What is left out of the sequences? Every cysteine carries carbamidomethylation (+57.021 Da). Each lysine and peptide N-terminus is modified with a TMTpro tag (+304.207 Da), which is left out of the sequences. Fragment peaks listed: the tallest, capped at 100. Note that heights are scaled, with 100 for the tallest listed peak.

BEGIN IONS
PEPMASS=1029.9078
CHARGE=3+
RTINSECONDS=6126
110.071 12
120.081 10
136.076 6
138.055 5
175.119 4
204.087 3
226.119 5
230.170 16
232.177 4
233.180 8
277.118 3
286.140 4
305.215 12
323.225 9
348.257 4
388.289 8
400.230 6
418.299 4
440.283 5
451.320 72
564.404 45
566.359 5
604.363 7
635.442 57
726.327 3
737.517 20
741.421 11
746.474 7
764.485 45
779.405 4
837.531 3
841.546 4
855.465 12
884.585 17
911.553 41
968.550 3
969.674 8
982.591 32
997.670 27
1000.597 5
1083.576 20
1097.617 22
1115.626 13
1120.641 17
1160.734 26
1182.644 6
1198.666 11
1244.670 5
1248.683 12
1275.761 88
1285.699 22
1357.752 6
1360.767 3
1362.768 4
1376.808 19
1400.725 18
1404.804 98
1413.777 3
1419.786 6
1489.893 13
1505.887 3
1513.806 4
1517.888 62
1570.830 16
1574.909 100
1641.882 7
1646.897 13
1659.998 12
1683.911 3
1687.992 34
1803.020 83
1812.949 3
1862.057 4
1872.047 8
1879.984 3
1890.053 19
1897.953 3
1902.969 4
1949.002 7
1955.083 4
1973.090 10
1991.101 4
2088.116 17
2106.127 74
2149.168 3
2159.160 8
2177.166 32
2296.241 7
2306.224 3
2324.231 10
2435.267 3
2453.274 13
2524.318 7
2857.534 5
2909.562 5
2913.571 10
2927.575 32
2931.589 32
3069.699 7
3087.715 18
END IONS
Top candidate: KFLYDELGLDSTDAFEALK
Estimated confidence: near certain, 99%
Molecular formula: C124[13C]21H226N24[15N]6O42 | Intensity explained: 77% | Observed mass: 3086.702 Da | Termini: one end was not made by the enzyme
Fragment ions: [(120.08, "imm(F)"), (136.08, "imm(Y)"), (277.12, "internal-FE"), (286.14, "internal-GLD"), (305.22, "intact tag"), (451.32, "y1"), (564.40, "y2"), (635.44, "y3"), (737.52, "b1"), (746.47, "y4-H2O"), (764.49, "y4"), (884.59, "b2"), (911.55, "y5"), (969.67, "a3"), (982.59, "y6"), (997.67, "b3"), (1097.62, "y7"), (1160.73, "b4"), (1198.67, "y8"), (1275.76, "b5"), (1285.70, "y9"), (1376.81, "a6"), (1400.73, "y10"), (1404.80, "b6"), (1489.89, "a7"), (1513.81, "y11"), (1517.89, "b7"), (1570.83, "y12"), (1574.91, "b8"), (1660.00, "a9"), (1683.91, "y13"), (1687.99, "b9"), (1803.02, "b10"), (1812.95, "y14"), (1862.06, "a11"), (1872.05, "b11-H2O"), (1890.05, "b11"), (1973.09, "b12-H2O"), (1991.10, "b12"), (2088.12, "b13-H2O"), (2106.13, "b13"), (2149.17, "a14"), (2159.16, "b14-H2O"), (2177.17, "b14"), (2296.24, "a15"), (2306.22, "b15-H2O"), (2324.23, "b15"), (2435.27, "b16-H2O"), (2453.27, "b16"), (2524.32, "b17"), (3087.72, "precursor")]

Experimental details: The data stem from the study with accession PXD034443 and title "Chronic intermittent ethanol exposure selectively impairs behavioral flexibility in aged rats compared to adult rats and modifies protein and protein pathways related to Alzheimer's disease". This sample is of Rattus norvegicus origin. Conditions of this sample: material: hippocampus; time: young adult (8 weeks old at start); tmt mix: ethanol gavage and water gavage rats; fraction: 6. The peptides result from digestion with trypsin. MS used: Q Exactive HF.